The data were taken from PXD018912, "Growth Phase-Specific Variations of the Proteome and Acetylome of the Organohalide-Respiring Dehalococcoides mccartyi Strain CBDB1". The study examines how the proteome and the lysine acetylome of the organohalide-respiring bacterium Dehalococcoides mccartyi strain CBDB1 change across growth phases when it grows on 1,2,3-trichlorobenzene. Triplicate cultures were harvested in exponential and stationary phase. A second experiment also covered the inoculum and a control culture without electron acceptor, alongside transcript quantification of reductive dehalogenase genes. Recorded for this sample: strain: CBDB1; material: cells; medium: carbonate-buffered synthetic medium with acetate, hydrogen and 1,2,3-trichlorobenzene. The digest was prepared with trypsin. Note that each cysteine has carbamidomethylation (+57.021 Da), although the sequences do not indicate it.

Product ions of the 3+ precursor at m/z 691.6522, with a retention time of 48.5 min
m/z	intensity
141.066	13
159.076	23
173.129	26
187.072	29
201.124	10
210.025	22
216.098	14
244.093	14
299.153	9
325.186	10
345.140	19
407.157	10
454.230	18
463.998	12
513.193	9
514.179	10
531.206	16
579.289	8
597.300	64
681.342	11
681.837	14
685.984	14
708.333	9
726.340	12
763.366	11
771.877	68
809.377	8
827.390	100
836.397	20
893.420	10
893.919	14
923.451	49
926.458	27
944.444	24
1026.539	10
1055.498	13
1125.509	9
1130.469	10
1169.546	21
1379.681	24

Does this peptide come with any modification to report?
No, nothing to report.

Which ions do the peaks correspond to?
y5+	597.300
y5++	299.153
y6+	726.340
y7+	827.390
y8+	926.458
y9+	1055.498
y10+	1169.546
y12+	1379.681
y13++	771.877
y14++	836.397
y15++	893.420
b2+	187.072
b5+	531.206
y5-H2O+	579.289
y6-H2O+	708.333
y7-H2O+	809.377
y12-H2O++	681.342
y12-NH3++	681.837
y13-NH3++	763.366
b5-H2O+	513.193
b5-NH3+	514.179
b10-NH3+	1130.469
a2+	159.076
precursor-NH3+++	685.984
VT-CO internal	173.129
VT internal	201.124
TN internal	216.098
NE internal	244.093
PLN internal	325.186
ETN internal	345.140
NEY internal	407.157
PLNE internal	454.230
y15++ 13C	893.919

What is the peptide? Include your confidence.
GETNEYPLNEVTEPDHTK
Reliability: very strong, 99%
Alternative assignments: none

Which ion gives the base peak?
The ion y7+ gives the peak at m/z 827.390; it corresponds to the last 7 residues (TEPDHTK), charge 1+.

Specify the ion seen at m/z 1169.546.
It is y10+ at m/z 1169.546: the last 10 residues (NEVTEPDHTK), charge 1+.